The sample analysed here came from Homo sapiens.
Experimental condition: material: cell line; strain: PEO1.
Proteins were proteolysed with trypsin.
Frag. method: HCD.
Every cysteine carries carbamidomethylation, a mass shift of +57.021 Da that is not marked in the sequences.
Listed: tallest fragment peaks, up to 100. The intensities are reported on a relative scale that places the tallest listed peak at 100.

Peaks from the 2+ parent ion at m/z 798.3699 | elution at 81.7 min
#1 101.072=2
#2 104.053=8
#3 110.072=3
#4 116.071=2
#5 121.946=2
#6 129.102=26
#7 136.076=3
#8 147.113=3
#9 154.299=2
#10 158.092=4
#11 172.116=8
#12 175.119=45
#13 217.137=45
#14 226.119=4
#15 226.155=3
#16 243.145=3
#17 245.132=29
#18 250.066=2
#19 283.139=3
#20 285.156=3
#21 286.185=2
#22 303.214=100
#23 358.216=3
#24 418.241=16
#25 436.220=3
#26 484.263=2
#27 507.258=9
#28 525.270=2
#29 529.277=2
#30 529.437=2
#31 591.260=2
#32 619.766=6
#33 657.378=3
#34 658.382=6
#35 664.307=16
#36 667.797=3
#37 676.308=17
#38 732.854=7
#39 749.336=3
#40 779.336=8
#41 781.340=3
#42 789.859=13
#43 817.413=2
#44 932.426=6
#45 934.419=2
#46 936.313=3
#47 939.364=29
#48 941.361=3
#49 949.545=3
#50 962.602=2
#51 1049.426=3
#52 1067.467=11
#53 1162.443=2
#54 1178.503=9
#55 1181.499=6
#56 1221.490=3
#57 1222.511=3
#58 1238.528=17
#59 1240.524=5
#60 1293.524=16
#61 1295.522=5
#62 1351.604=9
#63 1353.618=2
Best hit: not identified
Neutral mass: 1594.725 Da